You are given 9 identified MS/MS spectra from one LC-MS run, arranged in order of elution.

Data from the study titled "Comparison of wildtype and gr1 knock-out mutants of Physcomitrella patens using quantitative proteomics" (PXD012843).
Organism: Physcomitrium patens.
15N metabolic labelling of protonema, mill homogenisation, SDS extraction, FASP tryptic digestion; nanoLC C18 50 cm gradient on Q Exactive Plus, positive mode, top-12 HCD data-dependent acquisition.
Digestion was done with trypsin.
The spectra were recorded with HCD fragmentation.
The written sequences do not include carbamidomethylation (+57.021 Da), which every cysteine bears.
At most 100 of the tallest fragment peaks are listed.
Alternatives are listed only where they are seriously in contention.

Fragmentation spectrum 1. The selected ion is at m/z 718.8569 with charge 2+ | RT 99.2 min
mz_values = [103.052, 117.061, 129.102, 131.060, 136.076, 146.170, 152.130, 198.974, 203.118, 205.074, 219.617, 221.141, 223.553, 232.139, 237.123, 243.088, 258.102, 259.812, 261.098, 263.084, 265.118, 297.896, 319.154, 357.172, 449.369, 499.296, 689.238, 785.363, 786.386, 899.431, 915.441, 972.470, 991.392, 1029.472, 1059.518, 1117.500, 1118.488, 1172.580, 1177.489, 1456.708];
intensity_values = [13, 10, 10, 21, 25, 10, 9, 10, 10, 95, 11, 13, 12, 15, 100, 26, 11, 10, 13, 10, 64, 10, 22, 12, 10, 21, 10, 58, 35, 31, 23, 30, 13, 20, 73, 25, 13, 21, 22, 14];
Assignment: TYLSGESAEGPIGR (0.90)
Peak annotations:
m/z 136.076: Imm-Y
m/z 232.139: y2
m/z 237.123: a2
m/z 265.118: b2
m/z 499.296: y5
m/z 915.441: y9
m/z 972.470: y10
m/z 1059.518: y11
m/z 1172.580: y12

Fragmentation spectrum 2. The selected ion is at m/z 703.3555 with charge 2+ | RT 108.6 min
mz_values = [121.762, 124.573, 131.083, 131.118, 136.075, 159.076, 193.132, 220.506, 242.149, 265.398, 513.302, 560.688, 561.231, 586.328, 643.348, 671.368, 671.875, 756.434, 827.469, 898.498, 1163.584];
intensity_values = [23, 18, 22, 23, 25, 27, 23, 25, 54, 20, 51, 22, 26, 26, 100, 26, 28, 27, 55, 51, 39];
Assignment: SAEGYAAIGGGSPLR (0.90)
Peak annotations:
m/z 131.083: a2
m/z 136.075: Imm-Y
m/z 159.076: b2
m/z 242.149: internal AIG
m/z 561.231: b6-H2O
m/z 586.328: y6
m/z 643.348: y7
m/z 756.434: y8
m/z 827.469: y9
m/z 898.498: y10

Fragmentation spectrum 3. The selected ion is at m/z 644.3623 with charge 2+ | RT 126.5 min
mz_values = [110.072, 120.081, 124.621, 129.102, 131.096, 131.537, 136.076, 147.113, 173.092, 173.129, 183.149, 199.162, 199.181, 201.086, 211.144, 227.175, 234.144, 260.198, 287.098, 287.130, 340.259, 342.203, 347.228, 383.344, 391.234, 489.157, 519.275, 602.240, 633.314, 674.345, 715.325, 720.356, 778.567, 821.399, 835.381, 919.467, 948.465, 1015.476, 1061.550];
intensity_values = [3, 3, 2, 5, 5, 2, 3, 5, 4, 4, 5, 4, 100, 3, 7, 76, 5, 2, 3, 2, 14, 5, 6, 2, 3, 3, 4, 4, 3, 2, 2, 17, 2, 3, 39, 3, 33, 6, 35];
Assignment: LIIIDSNGDISK (0.99)
Peak annotations:
m/z 129.102: y1-H2O
m/z 147.113: y1
m/z 199.181: a2
m/z 227.175: b2
m/z 234.144: y2
m/z 287.098: internal NGD
m/z 340.259: b3
m/z 342.203: internal IID
m/z 347.228: y3
m/z 519.275: y5
m/z 633.314: y6
m/z 720.356: y7
m/z 835.381: y8
m/z 948.465: y9
m/z 1061.550: y10

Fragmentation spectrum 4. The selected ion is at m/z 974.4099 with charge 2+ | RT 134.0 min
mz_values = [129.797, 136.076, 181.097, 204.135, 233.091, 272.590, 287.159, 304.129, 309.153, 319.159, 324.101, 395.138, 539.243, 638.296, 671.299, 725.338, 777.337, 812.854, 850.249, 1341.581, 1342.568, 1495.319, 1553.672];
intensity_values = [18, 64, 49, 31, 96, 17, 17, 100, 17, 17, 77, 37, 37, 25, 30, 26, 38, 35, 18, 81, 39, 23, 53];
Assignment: YCAPDPEQDFSVGYDGK (0.90)
Peak annotations:
m/z 136.076: Imm-Y
m/z 204.135: y2
m/z 319.159: y3
m/z 324.101: b2
m/z 395.138: b3
m/z 539.243: y5
m/z 671.299: y12(2+)
m/z 725.338: y7
m/z 777.337: y14(2+)
m/z 812.854: y15(2+)
m/z 1341.581: y12
m/z 1553.672: y14

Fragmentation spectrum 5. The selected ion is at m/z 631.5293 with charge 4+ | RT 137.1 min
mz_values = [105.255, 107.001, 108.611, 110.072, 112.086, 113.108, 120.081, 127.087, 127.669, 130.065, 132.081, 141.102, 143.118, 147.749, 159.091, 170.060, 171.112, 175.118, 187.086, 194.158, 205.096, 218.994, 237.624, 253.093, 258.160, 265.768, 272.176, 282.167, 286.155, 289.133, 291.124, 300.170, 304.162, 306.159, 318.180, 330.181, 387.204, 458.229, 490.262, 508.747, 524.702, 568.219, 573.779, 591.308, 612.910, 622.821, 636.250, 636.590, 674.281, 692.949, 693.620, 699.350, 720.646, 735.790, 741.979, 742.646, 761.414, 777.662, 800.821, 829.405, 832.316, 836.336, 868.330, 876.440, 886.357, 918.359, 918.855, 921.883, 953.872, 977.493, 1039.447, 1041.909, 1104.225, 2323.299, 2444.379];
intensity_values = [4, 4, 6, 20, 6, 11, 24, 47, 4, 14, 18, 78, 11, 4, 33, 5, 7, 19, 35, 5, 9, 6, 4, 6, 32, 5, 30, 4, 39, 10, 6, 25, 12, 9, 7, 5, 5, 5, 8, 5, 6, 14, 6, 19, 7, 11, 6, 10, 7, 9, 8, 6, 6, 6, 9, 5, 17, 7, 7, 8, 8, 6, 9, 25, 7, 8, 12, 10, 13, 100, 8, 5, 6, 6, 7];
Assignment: IWFGIATAHDFESHDDM[Oxidation]TEER (0.90)
Peak annotations:
m/z 110.072: Imm-H
m/z 112.086: Imm-R-NH3
m/z 120.081: Imm-F
m/z 159.091: Imm-W
m/z 175.118: y1
m/z 272.176: a2
m/z 300.170: b2
m/z 304.162: y2
m/z 318.180: internal FGI
m/z 490.262: b9-H2O(2+)
m/z 524.702: y8(2+)
m/z 568.219: y9(2+)
m/z 636.250: y16(3+)
m/z 636.590: y16(3+) iso1
m/z 692.949: y18(3+)
m/z 741.979: y19(3+)
m/z 832.316: y13(2+)
m/z 886.357: y15-CH4SO(2+)
m/z 918.359: y15(2+)
m/z 918.855: y15(2+) iso1
m/z 921.883: y16-CH4SO(2+)
m/z 953.872: y16(2+)

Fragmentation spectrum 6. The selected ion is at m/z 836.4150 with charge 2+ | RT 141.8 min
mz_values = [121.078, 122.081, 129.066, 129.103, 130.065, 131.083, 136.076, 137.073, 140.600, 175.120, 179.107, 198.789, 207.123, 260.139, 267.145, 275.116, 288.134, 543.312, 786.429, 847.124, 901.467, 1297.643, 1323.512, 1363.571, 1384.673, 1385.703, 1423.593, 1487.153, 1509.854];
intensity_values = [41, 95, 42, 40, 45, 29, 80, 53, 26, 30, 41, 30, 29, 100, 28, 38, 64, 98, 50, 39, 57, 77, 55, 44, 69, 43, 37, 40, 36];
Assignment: TWSPDALDATAPGLEK (0.90)
Peak annotations:
m/z 129.103: y1-H2O
m/z 260.139: a2
m/z 288.134: b2
m/z 543.312: y5
m/z 786.429: y8
m/z 901.467: y9
m/z 1297.643: y13
m/z 1384.673: y14

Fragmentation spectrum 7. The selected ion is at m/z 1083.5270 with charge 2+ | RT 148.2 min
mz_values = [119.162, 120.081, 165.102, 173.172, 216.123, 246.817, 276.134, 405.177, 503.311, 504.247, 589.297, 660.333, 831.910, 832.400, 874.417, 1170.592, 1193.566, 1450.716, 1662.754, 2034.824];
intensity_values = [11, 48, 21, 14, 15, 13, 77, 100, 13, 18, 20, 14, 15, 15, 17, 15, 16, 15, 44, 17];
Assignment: FQEVPDTGVTFADVAGADQAK (0.90)
Peak annotations:
m/z 120.081: Imm-F
m/z 276.134: b2
m/z 405.177: b3
m/z 504.247: b4
m/z 589.297: y6
m/z 660.333: y7
m/z 831.910: y17(2+)
m/z 874.417: y9
m/z 1193.566: y12
m/z 1450.716: y15

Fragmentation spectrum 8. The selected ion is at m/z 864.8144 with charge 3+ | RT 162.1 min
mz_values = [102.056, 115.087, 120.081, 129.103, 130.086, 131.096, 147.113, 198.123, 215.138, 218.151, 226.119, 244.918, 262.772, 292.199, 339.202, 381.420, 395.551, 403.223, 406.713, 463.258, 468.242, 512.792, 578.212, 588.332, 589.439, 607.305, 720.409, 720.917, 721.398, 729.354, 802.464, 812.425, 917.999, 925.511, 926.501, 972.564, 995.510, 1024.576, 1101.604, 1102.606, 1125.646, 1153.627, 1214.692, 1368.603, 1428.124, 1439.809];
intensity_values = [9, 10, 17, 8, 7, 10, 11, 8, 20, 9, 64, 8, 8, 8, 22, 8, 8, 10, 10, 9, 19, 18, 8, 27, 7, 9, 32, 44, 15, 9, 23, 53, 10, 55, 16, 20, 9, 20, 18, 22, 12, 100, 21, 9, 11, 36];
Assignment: RPSAVTAEIVEPQLEGLTIGEALAK (0.90)
Peak annotations:
m/z 102.056: Imm-E
m/z 129.103: y1-H2O
m/z 130.086: y1-NH3
m/z 147.113: y1
m/z 198.123: internal PQ-CO
m/z 215.138: internal LT
m/z 218.151: y2
m/z 226.119: internal PQ
m/z 339.202: internal PQL
m/z 406.713: b8(2+)
m/z 463.258: b9(2+)
m/z 468.242: internal EPQL
m/z 512.792: b10(2+)
m/z 588.332: y6
m/z 720.409: y14(2+)
m/z 720.917: y14(2+) iso1
m/z 802.464: y8
m/z 812.425: b8
m/z 925.511: b9
m/z 972.564: y10
m/z 1024.576: b10
m/z 1101.604: y11
m/z 1102.606: y11 iso1
m/z 1153.627: b11
m/z 1214.692: y12
m/z 1439.809: y14

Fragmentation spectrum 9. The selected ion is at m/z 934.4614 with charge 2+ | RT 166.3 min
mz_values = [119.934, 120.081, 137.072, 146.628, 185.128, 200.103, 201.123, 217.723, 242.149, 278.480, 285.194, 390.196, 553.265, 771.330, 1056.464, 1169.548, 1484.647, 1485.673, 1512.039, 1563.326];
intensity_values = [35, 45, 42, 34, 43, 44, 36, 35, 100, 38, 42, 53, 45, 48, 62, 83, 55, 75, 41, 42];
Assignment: LAGAASDLLDGLSMYGGEK (0.90)
Peak annotations:
m/z 185.128: b2
m/z 200.103: internal AGA
m/z 201.123: internal LS
m/z 242.149: b3
m/z 390.196: y4
m/z 553.265: y5
m/z 771.330: y7
m/z 1056.464: y10
m/z 1169.548: y11